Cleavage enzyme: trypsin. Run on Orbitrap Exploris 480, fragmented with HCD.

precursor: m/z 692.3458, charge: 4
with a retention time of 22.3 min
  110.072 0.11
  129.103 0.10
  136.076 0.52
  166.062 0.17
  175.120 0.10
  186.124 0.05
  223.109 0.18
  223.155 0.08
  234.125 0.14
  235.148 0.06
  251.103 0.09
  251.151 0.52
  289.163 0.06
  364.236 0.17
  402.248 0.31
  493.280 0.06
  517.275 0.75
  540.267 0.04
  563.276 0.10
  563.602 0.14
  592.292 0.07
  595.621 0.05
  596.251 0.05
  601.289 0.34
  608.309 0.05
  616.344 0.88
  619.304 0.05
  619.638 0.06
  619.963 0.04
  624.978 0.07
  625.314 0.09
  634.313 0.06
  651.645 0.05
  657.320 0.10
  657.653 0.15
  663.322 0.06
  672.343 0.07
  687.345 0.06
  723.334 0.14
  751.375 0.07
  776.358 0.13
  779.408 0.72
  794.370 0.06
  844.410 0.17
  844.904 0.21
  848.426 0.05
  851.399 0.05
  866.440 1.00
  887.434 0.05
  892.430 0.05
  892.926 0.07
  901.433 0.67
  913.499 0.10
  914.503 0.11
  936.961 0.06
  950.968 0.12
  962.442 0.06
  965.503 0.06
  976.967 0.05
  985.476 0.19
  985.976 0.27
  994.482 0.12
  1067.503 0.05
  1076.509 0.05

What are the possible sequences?
IHLEDDAGKNIHSAGENVSYVDLNR
Confidence: firm
Close rivals: none

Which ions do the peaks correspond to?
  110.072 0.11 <immonium H>
  129.103 0.10 <unknown>
  136.076 0.52 <immonium Y>
  166.062 0.17 <unknown>
  175.120 0.10 <y1+>
  186.124 0.05 <internal GK>
  223.109 0.18 <internal SY-CO>
  223.155 0.08 <a2+>
  234.125 0.14 <unknown>
  235.148 0.06 <unknown>
  251.103 0.09 <internal SY>
  251.151 0.52 <b2+>
  289.163 0.06 <y2+>
  364.236 0.17 <b3+>
  402.248 0.31 <y3+>
  493.280 0.06 <b4+>
  517.275 0.75 <y4+>
  540.267 0.04 <unknown>
  563.276 0.10 <b16+++>
  563.602 0.14 <unknown>
  592.292 0.07 <unknown>
  595.621 0.05 <unknown>
  596.251 0.05 <unknown>
  601.289 0.34 <b17+++>
  608.309 0.05 <b5+>
  616.344 0.88 <y5+>
  619.304 0.05 <unknown>
  619.638 0.06 <unknown>
  619.963 0.04 <unknown>
  624.978 0.07 <unknown>
  625.314 0.09 <unknown>
  634.313 0.06 <b18+++>
  651.645 0.05 <unknown>
  657.320 0.10 <unknown>
  657.653 0.15 <unknown>
  663.322 0.06 <b19+++>
  672.343 0.07 <b12++>
  687.345 0.06 <unknown>
  723.334 0.14 <b6+>
  751.375 0.07 <b14++>
  776.358 0.13 <b7-H2O+>
  779.408 0.72 <y6+>
  794.370 0.06 <b7+>
  844.410 0.17 <b16++>
  844.904 0.21 <unknown>
  848.426 0.05 <y7-H2O+>
  851.399 0.05 <b8+>
  866.440 1.00 <y7+>
  887.434 0.05 <unknown>
  892.430 0.05 <b17-H2O++>
  892.926 0.07 <b17-NH3++>
  901.433 0.67 <b17++>
  913.499 0.10 <unknown>
  914.503 0.11 <unknown>
  936.961 0.06 <unknown>
  950.968 0.12 <b18++>
  962.442 0.06 <unknown>
  965.503 0.06 <y8+>
  976.967 0.05 <unknown>
  985.476 0.19 <b19-H2O++>
  985.976 0.27 <b19-NH3++>
  994.482 0.12 <b19++>
  1067.503 0.05 <b20-NH3++>
  1076.509 0.05 <b10-NH3+>